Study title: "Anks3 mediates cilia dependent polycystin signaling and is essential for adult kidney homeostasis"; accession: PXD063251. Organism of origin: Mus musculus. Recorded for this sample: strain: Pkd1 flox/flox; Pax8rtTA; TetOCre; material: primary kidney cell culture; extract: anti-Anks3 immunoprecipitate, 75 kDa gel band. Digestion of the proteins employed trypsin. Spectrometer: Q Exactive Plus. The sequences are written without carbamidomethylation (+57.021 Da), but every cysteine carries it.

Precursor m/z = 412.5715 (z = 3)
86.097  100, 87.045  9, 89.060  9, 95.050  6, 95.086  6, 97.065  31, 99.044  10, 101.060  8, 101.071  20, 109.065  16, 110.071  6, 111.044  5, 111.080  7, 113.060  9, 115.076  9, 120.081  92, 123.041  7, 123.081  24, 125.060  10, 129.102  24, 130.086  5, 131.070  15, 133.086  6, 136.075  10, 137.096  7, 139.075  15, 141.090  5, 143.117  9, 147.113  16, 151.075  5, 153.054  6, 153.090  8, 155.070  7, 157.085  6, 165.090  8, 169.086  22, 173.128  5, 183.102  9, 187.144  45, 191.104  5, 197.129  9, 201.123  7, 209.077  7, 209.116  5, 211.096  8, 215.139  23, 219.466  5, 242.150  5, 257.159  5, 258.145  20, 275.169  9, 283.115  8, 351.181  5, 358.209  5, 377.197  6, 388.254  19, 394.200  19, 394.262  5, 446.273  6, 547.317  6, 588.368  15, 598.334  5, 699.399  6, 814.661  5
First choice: TITGFQSLIQK, 99%
Modified residues: none | Explained intensity: 51% | Protein: Myotubularin-related protein 10 (Mtmr10, Q7TPM9)
What each peak is:
* 86.097 = imm(L/I)
* 101.071 = imm(Q)
* 120.081 = imm(F)
* 129.102 = y1-H2O
* 130.086 = y1-NH3
* 147.113 = y1
* 173.128 = int SL-CO
* 187.144 = a2
* 197.129 = b2-H2O
* 201.123 = int SL
* 215.139 = b2
* 242.150 = int IQ
* 257.159 = y2-H2O
* 258.145 = y2-NH3
* 275.169 = y2
* 388.254 = y3
* 588.368 = y5
* 699.399 = y6-NH3